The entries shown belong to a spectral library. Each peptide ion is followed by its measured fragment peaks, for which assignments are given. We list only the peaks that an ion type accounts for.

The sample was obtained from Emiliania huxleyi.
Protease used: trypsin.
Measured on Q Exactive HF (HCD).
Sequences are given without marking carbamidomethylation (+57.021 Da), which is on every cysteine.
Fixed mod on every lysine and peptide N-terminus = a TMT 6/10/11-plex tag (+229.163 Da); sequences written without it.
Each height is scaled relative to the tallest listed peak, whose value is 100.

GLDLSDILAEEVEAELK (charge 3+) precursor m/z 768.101
102.056 5.8 <E immonium>
230.171 57.8 <cleaved tag>
287.192 10.0 <b1>
330.130 5.8 <int(AEE)>
342.202 5.2 <int(LDL)>
376.276 100.0 <y1>
489.361 44.5 <y2>
515.303 20.1 <b3>
600.393 5.0 <y3-18>
618.404 19.6 <y3>
628.387 7.2 <b4>
689.440 19.2 <y4>
818.481 5.5 <y5>
830.447 54.7 <b6>
943.531 36.1 <b7>
1038.606 6.9 <b8-18>
1056.616 8.1 <b8>
Est. probability: 99%

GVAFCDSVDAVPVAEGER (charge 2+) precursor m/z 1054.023
112.087 9.3 <R-17 immonium>
120.081 14.9 <F immonium>
158.093 15.3 <y1-17>
159.076 3.4 <int(DA-28)>
169.134 24.4 <int(VP-28)>
175.119 63.0 <y1>
187.072 8.4 <int(DA)>
197.129 19.4 <int(VP)>
201.087 9.5 <int(AE)>
230.170 87.9 <cleaved tag>
258.109 2.8 <int(AEG)>
259.197 32.9 <a1>
268.165 18.6 <int(AVP)>
276.065 3.1 <int(CD)>
287.192 100.0 <b1>
344.157 4.6 <y3-17>
358.265 84.1 <a2>
361.183 41.6 <y3>
386.260 90.4 <b2>
397.208 11.3 <int(PVAE)>
429.302 20.2 <a3>
454.230 4.3 <int(PVAEG)>
457.297 88.1 <b3>
472.217 2.7 <y4-18>
544.238 5.1 <y5-17>
561.264 3.2 <y5>
576.370 14.8 <a4>
604.366 26.7 <b4>
740.358 4.0 <y7-17>
757.384 31.2 <y7>
764.395 4.0 <b5>
879.423 31.6 <b6>
927.489 57.8 <y9>
948.447 3.4 <b7-18>
966.453 8.9 <b7>
1042.516 3.0 <y10>
1180.549 15.4 <b9>
1228.615 8.0 <y12>
1350.665 3.3 <b11>
Est. probability: 99%

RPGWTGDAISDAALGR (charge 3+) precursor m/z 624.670
112.087 6.9 <R-17 immonium>
155.082 8.7 <int(PG)>
158.093 20.5 <y1-17>
159.077 7.0 <int(TG)>
159.092 21.9 <W immonium>
175.119 34.9 <y1>
187.072 4.8 <int(DA)>
203.066 4.3 <int(SD)>
215.114 13.6 <y2-17>
230.171 63.0 <cleaved tag>
232.141 10.4 <y2>
270.677 4.5 <b3^2>
274.103 20.1 <int(TGD)>
328.198 10.1 <y3-17>
345.141 10.4 <int(TGDA)>
345.225 7.8 <y3>
386.271 8.4 <b1>
414.241 5.0 <b5^2>
416.262 8.5 <y4>
487.299 86.5 <y5>
500.265 100.0 <b7^2>
523.320 10.9 <b3-17>
535.783 22.8 <b8^2>
592.324 5.4 <b9^2>
602.326 8.4 <y6>
689.358 21.7 <y7>
693.354 29.3 <b11^2>
709.399 8.8 <b4-17>
728.872 5.1 <b12^2>
802.443 5.7 <y8>
873.479 15.9 <y9>
982.494 6.8 <b7-17>
999.522 17.8 <b7>
1045.528 4.7 <y11>
1070.559 4.6 <b8>
Est. probability: 99%

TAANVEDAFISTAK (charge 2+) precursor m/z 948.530
120.081 7.8 <F immonium>
214.119 1.7 <int(NV)>
230.170 100.0 <cleaved tag>
303.223 13.8 <a1>
331.218 28.6 <b1>
374.260 9.1 <a2>
376.276 28.2 <y1>
384.246 2.6 <b2-18>
402.255 32.5 <b2>
445.298 3.0 <a3>
447.313 18.4 <y2>
473.293 19.3 <b3>
548.361 11.1 <y3>
559.340 2.2 <a4>
587.335 32.7 <b4>
635.393 18.1 <y4>
658.409 5.9 <a5>
686.403 9.1 <b5>
748.477 8.4 <y5>
815.445 2.6 <b6>
895.546 2.9 <y6>
930.474 25.3 <b7>
940.015 1.7 <prec-17^2>
966.584 12.4 <y7>
1001.511 8.0 <b8>
1081.612 2.5 <y8>
1148.578 3.2 <b9>
Est. probability: 99%

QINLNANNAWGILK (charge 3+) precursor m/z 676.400
159.092 35.7 <W immonium>
230.171 100.0 <cleaved tag>
330.234 6.0 <y4^2>
358.229 21.4 <b1>
376.276 65.5 <y1>
471.313 15.2 <b2>
489.360 43.1 <y2>
585.356 23.5 <b3>
602.445 7.1 <y3>
659.466 19.9 <y4>
698.441 9.1 <b4>
812.483 7.5 <b5>
845.546 5.3 <y5>
883.521 5.3 <b6>
Est. probability: 99%